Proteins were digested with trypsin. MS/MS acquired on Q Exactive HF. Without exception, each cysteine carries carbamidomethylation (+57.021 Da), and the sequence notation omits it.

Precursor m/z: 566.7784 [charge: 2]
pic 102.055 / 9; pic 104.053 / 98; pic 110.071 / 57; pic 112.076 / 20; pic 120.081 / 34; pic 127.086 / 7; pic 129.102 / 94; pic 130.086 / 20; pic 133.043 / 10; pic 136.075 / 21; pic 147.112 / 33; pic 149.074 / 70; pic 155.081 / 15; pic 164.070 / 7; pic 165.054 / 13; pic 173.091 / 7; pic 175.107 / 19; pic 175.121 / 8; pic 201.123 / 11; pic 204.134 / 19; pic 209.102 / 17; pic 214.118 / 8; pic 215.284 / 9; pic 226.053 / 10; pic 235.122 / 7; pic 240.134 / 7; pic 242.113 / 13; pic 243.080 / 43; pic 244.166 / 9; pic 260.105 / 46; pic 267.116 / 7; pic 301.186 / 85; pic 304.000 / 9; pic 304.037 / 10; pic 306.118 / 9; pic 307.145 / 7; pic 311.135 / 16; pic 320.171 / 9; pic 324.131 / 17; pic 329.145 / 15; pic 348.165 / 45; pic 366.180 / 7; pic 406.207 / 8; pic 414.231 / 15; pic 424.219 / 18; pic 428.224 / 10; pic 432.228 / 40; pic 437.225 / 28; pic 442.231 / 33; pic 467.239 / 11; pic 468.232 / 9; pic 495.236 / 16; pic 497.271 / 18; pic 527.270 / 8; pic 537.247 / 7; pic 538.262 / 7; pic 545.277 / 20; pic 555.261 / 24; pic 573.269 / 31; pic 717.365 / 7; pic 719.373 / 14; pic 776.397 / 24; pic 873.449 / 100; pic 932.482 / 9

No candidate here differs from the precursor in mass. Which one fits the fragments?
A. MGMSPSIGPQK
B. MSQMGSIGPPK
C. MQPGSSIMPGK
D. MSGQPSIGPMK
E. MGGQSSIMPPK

C
Matched b and y fragment ions: 1 for A, 2 for B, 9 for C, 2 for D and 2 for E.

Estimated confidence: 0.99
Interpreted peaks: imm(M) = 104.05; y(1)-H2O = 129.10; y(1)-NH3 = 130.09; y(1) = 147.11; y(2) = 204.13; internal-PGS = 242.11; b(2)-NH3 = 243.08; b(2) = 260.11; y(3) = 301.19; internal-PGSS = 329.15; y(9)-H2O²⁺ = 428.22; y(4) = 432.23; y(9)²⁺ = 437.23; internal-PGSSI = 442.23; internal-PGSSIM = 573.27; y(7) = 719.37; y(8) = 776.40; y(9) = 873.45